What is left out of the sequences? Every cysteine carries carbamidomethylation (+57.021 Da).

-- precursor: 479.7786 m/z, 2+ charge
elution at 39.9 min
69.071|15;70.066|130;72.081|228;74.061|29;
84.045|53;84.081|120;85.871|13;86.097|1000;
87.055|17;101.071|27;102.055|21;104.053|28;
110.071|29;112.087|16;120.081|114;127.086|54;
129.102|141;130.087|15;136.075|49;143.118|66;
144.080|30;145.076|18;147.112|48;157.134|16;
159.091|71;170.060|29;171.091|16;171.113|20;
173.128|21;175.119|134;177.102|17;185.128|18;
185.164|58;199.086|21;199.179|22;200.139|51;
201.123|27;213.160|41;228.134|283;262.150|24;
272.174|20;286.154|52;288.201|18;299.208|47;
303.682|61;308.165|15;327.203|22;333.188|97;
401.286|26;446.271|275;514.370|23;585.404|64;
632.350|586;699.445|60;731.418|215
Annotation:
ion	m/z
y1	175.119
y2	262.150
y3	333.188
y4	446.271
y5	632.350
y6	731.418
b3	228.134
b4	327.203
y5-NH3++	308.165
a2	87.055
a3	200.139
a4	299.208
internal GI-CO	143.118
internal LA-CO	157.134
internal GI	171.113
internal LA	185.128
internal IV-CO	185.164
internal IV	213.160
internal VW	286.154
imm. V	72.081
imm. L/I	86.097
imm. R-NH3	112.087
imm. W	159.091
First choice: GGIVWLASR, high
Formula: C44H71N13O11
Explained intensity: 71%
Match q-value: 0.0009
Neutral mass: 957.543 Da
Residues whose order the peaks leave open: G1-I3

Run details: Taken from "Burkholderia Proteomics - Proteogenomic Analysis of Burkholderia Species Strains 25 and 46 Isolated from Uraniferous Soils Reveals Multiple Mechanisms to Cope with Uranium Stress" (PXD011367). Organism(s): Burkholderia sp. H5.7(2011). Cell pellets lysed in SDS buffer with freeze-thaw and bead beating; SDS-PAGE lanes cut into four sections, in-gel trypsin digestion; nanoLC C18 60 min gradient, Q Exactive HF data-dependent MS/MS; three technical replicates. The sample: strain: SRS-46; genome: SAMN08567954; material: cells; treatment: uranyl nitrate; dose: 1000 µM uranium; time: 1 day; medium: 4 M medium with 0.04% yeast extract. The protein sample was treated with trypsin for digestion.